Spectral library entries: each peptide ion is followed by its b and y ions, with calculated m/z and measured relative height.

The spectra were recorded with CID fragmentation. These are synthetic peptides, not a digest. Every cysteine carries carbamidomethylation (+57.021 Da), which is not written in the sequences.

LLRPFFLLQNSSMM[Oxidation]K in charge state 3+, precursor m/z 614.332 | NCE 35
```text
213.098 (1) = y3(2+)
227.175 (2) = b2
294.148 (5) = y2
300.130 (1) = y5(2+)
314.202 (1) = b5(2+)
357.151 (5) = y6(2+)
383.277 (4) = b3
387.737 (4) = b6(2+)
421.181 (11) = y7(2+)
425.189 (6) = y3
444.279 (24) = b7(2+)
477.723 (12) = y8(2+)
480.329 (1) = b4
500.821 (100) = b8(2+)
512.221 (13) = y4
534.265 (6) = y9(2+)
564.850 (75) = b9(2+)
599.253 (23) = y5
607.799 (1) = y10(2+)
621.872 (4) = b10(2+)
627.398 (2) = b5
665.388 (23) = b11(2+)
681.333 (1) = y11(2+)
708.904 (3) = b12(2+)
713.296 (32) = y6
729.860 (3) = y12(2+)
774.424 (15) = b13(2+)
774.466 (15) = b6
841.354 (31) = y7
847.941 (22) = b14(2+)
887.550 (18) = b7
954.438 (4) = y8
1000.634 (10) = b8
1067.522 (1) = y9
1128.693 (2) = b9
```

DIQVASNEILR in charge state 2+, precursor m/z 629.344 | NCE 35
```text
175.119 (1) = y1
229.118 (13) = b2
288.203 (14) = y2
357.177 (39) = b3
366.206 (2) = y6(2+)
401.287 (15) = y3
451.259 (2) = y8(2+)
456.245 (46) = b4
515.288 (49) = y9(2+)
527.282 (57) = b5
530.330 (15) = y4
571.830 (24) = y10(2+)
614.314 (38) = b6
644.373 (45) = y5
728.357 (9) = b7
731.405 (100) = y6
802.442 (87) = y7
857.400 (8) = b8
901.510 (46) = y8
970.484 (10) = b9
1029.569 (8) = y9
1083.568 (14) = b10
1142.653 (1) = y10
```

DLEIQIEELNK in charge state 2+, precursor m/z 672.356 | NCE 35
```text
229.118 (20) = b2
261.156 (13) = y2
358.161 (55) = b3
373.208 (1) = y6(2+)
374.240 (13) = y3
437.237 (1) = y7(2+)
471.245 (37) = b4
493.779 (3) = y8(2+)
503.282 (41) = y4
558.301 (14) = y9(2+)
599.304 (22) = b5
614.843 (6) = y10(2+)
632.325 (65) = y5
712.388 (46) = b6
745.409 (56) = y6
841.430 (33) = b7
873.468 (100) = y7
970.473 (18) = b8
986.552 (59) = y8
1083.557 (28) = b9
1115.594 (24) = y9
1197.600 (19) = b10
```

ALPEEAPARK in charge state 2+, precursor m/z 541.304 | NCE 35
```text
185.128 (1) = b2
282.181 (1) = b3
303.214 (1) = y2
336.195 (1) = y6(2+)
374.251 (1) = y3
400.717 (1) = y7(2+)
411.224 (1) = b4
449.243 (100) = y8(2+)
468.251 (1) = b9(2+)
471.304 (6) = y4
505.785 (2) = y9(2+)
542.341 (1) = y5
611.304 (2) = b6
671.383 (6) = y6
708.356 (1) = b7
779.393 (1) = b8
800.426 (2) = y7
897.479 (7) = y8
935.495 (1) = b9
1010.563 (1) = y9
```

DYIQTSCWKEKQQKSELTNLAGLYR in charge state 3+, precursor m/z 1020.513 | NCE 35
```text
290.166 (1) = y5(2+)
338.182 (4) = y2
392.182 (6) = b3
451.266 (4) = y3
454.253 (3) = y8(2+)
508.288 (18) = y4
520.240 (2) = b4
575.317 (1) = y10(2+)
579.325 (24) = y5
621.288 (7) = b5
656.287 (1) = b10(2+)
692.409 (15) = y6
708.320 (7) = b6
720.335 (3) = b11(2+)
746.910 (4) = y13(2+)
784.364 (8) = b12(2+)
806.452 (29) = y7
848.393 (12) = b13(2+)
868.351 (4) = b7
874.986 (46) = y15(2+)
907.500 (60) = y8
912.441 (54) = b14(2+)
939.508 (28) = y16(2+)
955.957 (3) = b15(2+)
1003.555 (23) = y17(2+)
1020.478 (3) = b16(2+)
1020.584 (3) = y9
1054.430 (5) = b8
1077.020 (38) = b17(2+)
1096.595 (22) = y18(2+)
1127.544 (18) = b18(2+)
1149.626 (37) = y10
1176.610 (34) = y19(2+)
1182.525 (2) = b9
1184.566 (12) = b19(2+)
1220.126 (33) = y20(2+)
1236.658 (100) = y11
1241.108 (22) = b20(2+)
1270.650 (82) = y21(2+)
1276.626 (21) = b21(2+)
1311.567 (17) = b10
1334.679 (40) = y22(2+)
1361.679 (10) = b23(2+)
1364.753 (22) = y12
1391.221 (13) = y23(2+)
1439.662 (13) = b11
1443.211 (12) = b24(2+)
1472.753 (1) = y24(2+)
1492.812 (8) = y13
1567.721 (5) = b12
1620.870 (4) = y14
1695.780 (3) = b13
1748.965 (3) = y15
1823.875 (1) = b14
1878.008 (1) = y16
1910.906 (1) = b15
```

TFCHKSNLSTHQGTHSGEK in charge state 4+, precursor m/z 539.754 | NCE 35
```text
167.092 (1) = y3(2+)
186.427 (1) = y5(3+)
220.110 (1) = y6(3+)
225.441 (1) = b5(3+)
239.117 (1) = y7(3+)
249.123 (5) = b2
254.451 (1) = b6(3+)
276.155 (1) = y2
279.138 (1) = y5(2+)
281.803 (1) = y8(3+)
327.490 (1) = y9(3+)
333.177 (2) = y3
337.658 (1) = b5(2+)
358.172 (1) = y7(2+)
361.172 (1) = y10(3+)
381.174 (2) = b6(2+)
390.183 (2) = y11(3+)
392.854 (1) = b10(3+)
409.154 (2) = b3
420.209 (4) = y4
422.201 (6) = y8(2+)
427.878 (1) = y12(3+)
438.195 (4) = b7(2+)
438.540 (4) = b11(3+)
465.892 (3) = y13(3+)
481.226 (15) = b12(3+)
490.731 (6) = y9(2+)
494.737 (13) = b8(2+)
494.903 (13) = y14(3+)
500.233 (8) = b13(3+)
537.601 (1) = y15(3+)
546.213 (2) = b4
557.268 (6) = y5
579.602 (3) = b15(3+)
583.287 (17) = y16(3+)
584.771 (11) = y11(2+)
608.613 (3) = b16(3+)
636.631 (100) = y17(3+)
641.313 (10) = y12(2+)
657.306 (19) = b11(2+)
658.315 (10) = y6
670.634 (27) = b18(3+)
674.308 (4) = b5
685.654 (10) = y18(3+)
698.334 (4) = y13(2+)
715.337 (13) = y7
721.336 (3) = b12(2+)
741.850 (9) = y14(2+)
761.340 (1) = b6
800.370 (1) = b14(2+)
805.898 (2) = y15(2+)
843.396 (3) = y8
868.900 (1) = b15(2+)
874.427 (1) = y16(2+)
875.383 (1) = b7
954.443 (1) = y17(2+)
980.454 (1) = y9
988.467 (1) = b8
1075.499 (1) = b9
1168.534 (1) = y11
1176.547 (1) = b10
```

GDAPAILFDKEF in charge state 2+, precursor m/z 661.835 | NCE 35
```text
244.093 (5) = b3
295.129 (7) = y2
341.146 (3) = b4
399.705 (1) = y6(2+)
412.183 (11) = b5
423.224 (17) = y3
456.247 (1) = y7(2+)
491.766 (2) = y8(2+)
514.774 (6) = b10(2+)
525.267 (40) = b6
538.251 (26) = y4
540.292 (100) = y9(2+)
575.811 (48) = y10(2+)
579.295 (76) = b11(2+)
633.324 (17) = y11(2+)
638.351 (44) = b7
685.319 (63) = y5
785.419 (19) = b8
798.403 (73) = y6
900.446 (16) = b9
911.487 (16) = y7
982.524 (5) = y8
1028.541 (24) = b10
1079.577 (18) = y9
1150.614 (3) = y10
1157.584 (71) = b11
```